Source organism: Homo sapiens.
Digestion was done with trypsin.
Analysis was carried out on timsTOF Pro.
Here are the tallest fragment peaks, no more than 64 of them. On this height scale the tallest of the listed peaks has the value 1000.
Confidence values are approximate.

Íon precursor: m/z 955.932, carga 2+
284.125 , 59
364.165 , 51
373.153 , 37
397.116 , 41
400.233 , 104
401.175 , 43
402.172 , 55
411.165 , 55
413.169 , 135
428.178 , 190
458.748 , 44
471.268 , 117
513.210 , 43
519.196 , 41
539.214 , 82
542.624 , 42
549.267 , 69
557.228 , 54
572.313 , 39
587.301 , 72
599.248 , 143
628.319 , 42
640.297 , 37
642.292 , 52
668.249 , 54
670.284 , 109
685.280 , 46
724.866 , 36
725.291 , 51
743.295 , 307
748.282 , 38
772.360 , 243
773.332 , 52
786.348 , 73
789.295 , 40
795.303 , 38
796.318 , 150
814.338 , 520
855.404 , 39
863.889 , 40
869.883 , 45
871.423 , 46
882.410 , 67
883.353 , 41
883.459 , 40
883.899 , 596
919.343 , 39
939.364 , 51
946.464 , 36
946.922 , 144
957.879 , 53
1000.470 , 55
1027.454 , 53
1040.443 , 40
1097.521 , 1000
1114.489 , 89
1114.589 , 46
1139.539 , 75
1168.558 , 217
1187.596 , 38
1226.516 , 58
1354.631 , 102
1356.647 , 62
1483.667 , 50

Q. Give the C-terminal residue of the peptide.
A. Arginine, written R.

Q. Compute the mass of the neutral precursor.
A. The calculation (m/z − 1.00728) × 2 returns 1909.849 Da.

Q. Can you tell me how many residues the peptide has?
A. It has 18 residues.

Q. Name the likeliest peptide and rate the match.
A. {"GSPGEEWAPEVGEDAPQR": "firm, 99%"}

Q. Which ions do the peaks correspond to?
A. 400.23 y3; 471.27 y4; 772.36 y7; 871.42 y8; 1000.47 y9; 1097.52 y10; 549.27 y10^2+; 1168.56 y11; 1354.63 y12; 1483.67 y13; 883.90 y16^2+; 428.18 b5; 557.23 b6; 743.30 b7; 814.34 b8; 1040.44 b10; 539.21 b6-H2O; 725.29 b7-H2O; 796.32 b8-H2O; 946.92 precursor-H2O^2+; 284.13 int(PGE); 413.17 int(PGEE); 599.25 int(PGEEW); 670.28 int(PGEEWA)

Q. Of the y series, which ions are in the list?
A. y3, y4, y7, y8, y9, y10, y11, y12, y13 and y16.

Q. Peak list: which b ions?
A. b5, b6, b7, b8 and b10.